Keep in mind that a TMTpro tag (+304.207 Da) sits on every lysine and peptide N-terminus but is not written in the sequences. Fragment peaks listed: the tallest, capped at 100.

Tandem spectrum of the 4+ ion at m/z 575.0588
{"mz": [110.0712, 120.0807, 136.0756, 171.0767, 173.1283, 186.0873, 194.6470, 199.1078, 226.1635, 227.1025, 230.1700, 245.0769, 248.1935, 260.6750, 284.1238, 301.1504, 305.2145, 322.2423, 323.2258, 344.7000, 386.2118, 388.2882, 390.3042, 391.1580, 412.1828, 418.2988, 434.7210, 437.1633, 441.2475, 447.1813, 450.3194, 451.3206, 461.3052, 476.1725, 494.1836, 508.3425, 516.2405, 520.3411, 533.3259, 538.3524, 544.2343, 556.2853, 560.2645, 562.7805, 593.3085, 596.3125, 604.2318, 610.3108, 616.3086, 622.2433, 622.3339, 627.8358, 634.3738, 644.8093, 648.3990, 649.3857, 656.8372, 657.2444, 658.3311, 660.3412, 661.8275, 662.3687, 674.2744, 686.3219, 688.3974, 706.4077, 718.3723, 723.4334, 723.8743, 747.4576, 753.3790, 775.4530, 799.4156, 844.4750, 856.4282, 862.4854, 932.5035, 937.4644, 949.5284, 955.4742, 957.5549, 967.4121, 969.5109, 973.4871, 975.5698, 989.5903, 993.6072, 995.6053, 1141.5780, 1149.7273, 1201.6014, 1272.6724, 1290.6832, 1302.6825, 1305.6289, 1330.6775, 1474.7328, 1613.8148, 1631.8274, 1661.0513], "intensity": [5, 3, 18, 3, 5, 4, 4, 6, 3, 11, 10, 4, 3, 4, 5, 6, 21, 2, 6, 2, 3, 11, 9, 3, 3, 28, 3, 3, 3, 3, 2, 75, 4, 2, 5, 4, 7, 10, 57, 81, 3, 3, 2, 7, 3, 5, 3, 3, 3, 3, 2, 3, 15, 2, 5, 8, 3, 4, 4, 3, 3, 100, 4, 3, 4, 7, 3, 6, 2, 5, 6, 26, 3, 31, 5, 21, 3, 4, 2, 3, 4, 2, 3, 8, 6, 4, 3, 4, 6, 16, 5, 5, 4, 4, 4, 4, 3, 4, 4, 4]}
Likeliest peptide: IDELSLYSVPEGQSK + an aluminium ion in place of three protons (+23.958 Da) (site open)
Estimated confidence: 0.90
Source protein: MICOS complex subunit Mic26 (Apoo, Q9DCZ4); Position in protein: 37-51; Taxon: Mus musculus
Peak assignments: 136.0756 is imm. Y, 186.0873 is internal GQ, 226.1635 is y1^2+, 245.0769 is internal DE, 260.6750 is y2-H2O^2+, 305.2145 is intact tag, 390.3042 is a1, 418.2988 is b1, 437.1633 is internal SVPE(al), 451.3206 is y1, 520.3411 is y2-H2O, 533.3259 is b2, 538.3524 is y2, 634.3738 is a3, 648.3990 is y3-H2O, 649.3857 is y3-NH3, 661.8275 is y9^2+, 662.3687 is b3, 706.4077 is y4-NH3, 718.3723 is y10^2+, 723.4334 is y4, 747.4576 is a4, 753.3790 is y11-NH3^2+, 775.4530 is b4, 844.4750 is b5-H2O, 862.4854 is b5, 955.4742 is y6-H2O, 957.5549 is b6-H2O, 973.4871 is y6, 975.5698 is b6, 1141.5780 is y8-H2O, 1305.6289 is y9-NH3

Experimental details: The sample material stems from Mus musculus. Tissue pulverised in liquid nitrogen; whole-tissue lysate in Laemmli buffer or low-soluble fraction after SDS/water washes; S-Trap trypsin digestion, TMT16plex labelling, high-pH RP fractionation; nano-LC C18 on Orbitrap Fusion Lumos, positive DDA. Experimental condition: strain: C57BL/6J; genotype: wild type; mixed in run: ages 6, 15, 24 and 30 months. The digestion used trypsin. The instrument used was Orbitrap Fusion Lumos.